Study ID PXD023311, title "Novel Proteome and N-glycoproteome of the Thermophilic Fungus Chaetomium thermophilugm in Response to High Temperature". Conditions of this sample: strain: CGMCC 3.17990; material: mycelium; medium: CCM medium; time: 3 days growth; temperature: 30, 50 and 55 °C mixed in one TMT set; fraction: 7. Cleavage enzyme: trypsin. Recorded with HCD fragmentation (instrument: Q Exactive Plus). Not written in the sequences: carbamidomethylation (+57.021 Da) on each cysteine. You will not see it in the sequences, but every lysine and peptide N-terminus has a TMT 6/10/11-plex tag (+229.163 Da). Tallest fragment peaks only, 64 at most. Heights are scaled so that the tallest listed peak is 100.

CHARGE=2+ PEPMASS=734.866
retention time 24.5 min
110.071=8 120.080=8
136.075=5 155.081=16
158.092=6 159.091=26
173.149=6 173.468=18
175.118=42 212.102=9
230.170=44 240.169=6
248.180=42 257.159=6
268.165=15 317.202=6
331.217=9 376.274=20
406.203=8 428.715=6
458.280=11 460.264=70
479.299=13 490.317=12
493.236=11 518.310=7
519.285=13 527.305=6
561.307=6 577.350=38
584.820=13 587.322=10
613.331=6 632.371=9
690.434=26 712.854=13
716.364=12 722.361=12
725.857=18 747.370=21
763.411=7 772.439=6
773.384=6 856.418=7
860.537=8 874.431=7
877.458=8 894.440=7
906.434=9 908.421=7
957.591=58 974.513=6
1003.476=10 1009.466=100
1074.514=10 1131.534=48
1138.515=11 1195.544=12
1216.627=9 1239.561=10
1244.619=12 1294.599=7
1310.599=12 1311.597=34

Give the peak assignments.
y1 +R 175.12
y5 722.36
y7 +GE 908.42
y9 +ET 1138.52
b1 +T 331.22
b2 +E 460.26
b3 +T 561.31
b5 +GE 747.37
b6 +F 894.44
b7 +D 1009.47
b8 +W 1195.54
y1-NH3 158.09
y2-NH3 257.16
precursor-H2O²⁺ 725.86
immonium F 120.08
immonium W 159.09
cleaved tag 230.17

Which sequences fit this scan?
TETGEFDWVR
Estimated confidence: confident

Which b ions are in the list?
b1, b2, b3, b5, b6, b7 and b8.